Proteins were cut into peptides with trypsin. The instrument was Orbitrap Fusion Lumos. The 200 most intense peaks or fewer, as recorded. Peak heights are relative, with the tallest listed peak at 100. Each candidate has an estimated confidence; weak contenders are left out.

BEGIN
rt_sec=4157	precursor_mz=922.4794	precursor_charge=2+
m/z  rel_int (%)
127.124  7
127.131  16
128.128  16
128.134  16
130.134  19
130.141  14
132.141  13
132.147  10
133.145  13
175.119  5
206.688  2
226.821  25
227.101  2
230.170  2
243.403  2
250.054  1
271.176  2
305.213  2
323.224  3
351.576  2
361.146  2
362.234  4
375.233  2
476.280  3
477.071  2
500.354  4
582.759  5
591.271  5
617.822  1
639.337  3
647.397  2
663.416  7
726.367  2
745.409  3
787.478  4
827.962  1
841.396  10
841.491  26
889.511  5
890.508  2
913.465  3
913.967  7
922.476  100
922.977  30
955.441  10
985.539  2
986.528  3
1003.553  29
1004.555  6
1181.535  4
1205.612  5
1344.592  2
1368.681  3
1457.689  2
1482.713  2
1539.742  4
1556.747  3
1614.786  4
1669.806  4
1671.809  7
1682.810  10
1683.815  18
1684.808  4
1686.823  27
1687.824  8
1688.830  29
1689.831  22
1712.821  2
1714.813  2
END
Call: [+304.2071]-GNYSDNPEYLVLR [0.99]
Modified residues: a TMTpro tag on the N-terminus; Molecular formula: C76[13C]7H127N19[15N]2O26; Monoisotopic mass: 1842.9437 Da; Explained intensity: 62%; Backbone bonds with an ion: 11 of 12; Protein's organism: Bdellovibrio bacteriovorus; Neutral mass: 1842.944 Da
Fragment ions: reporter at 127.124; reporter at 127.131; reporter at 128.128; reporter at 128.134; reporter at 130.134; reporter at 130.141; reporter at 132.141; reporter at 132.147; reporter at 133.145; y1 at 175.119; y2-NH3 at 271.176; tag ion at 305.213; b1 at 362.234; b2 at 476.280; y4 at 500.354; b3 at 639.337; y5 at 663.416; b4 at 726.367; b5 at 841.396; y7 at 889.511; y7 iso1 at 890.508; precursor-H2O^2 at 913.465; precursor-NH3^2 at 913.967; precursor^2 at 922.476; precursor^2 iso1 at 922.977; b6 at 955.441; y8-H2O at 985.539; y8-NH3 at 986.528; y8 at 1003.553; y8 iso1 at 1004.555; b8 at 1181.535; y10 at 1205.612; b9 at 1344.592; y11 at 1368.681; b10 at 1457.689; y12 at 1482.713; b11 at 1556.747